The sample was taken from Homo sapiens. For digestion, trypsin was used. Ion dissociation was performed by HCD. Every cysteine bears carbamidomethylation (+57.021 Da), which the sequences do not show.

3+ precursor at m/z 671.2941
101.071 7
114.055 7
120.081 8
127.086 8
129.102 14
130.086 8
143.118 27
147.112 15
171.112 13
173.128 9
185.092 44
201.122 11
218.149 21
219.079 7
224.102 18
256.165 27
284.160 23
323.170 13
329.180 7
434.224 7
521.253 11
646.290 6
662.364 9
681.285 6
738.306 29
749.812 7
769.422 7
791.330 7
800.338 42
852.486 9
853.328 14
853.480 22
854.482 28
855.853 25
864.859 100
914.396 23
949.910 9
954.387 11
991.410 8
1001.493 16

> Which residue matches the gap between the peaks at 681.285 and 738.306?
The residue matching the gap of 57.021 is glycine (G), residue mass 57.021.

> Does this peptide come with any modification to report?
Yes. To report: acetylation on the N-terminus.

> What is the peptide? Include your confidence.
[Acetyl]-AAVETRVCETDGCSSEAK
Match probability: 99%

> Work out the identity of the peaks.
| m/z | ion |
|---|---|
| 114.055 | b(1) |
| 129.102 | y(1)-18 |
| 130.086 | y(1)-17 |
| 143.118 | int. AV-28 |
| 147.112 | y(1) |
| 171.112 | int. AV |
| 185.092 | b(2) |
| 201.122 | y(2)-17 |
| 218.149 | y(2) |
| 256.165 | a(3) |
| 284.160 | b(3) |
| 329.180 | y(3)-18 |
| 434.224 | y(4) |
| 521.253 | y(5) |
| 681.285 | y(6) |
| 738.306 | y(7) |
| 749.812 | y(13)^2 |
| 769.422 | b(7) |
| 791.330 | y(14)-18^2 |
| 800.338 | y(14)^2 |
| 853.328 | y(8) |
| 855.853 | y(15)-18^2 |
| 864.859 | y(15)^2 |
| 914.396 | y(16)^2 |
| 949.910 | y(17)^2 |
| 954.387 | y(9) |

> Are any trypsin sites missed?
Total missed: 1 (after R6).

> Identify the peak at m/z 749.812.
m/z 749.812 corresponds to y(13)^2, i.e. the last 13 residues (RVCETDGCSSEAK), charge 2+.

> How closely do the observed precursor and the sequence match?
A theoretical m/z of 671.2947 puts the error at -0.9 ppm.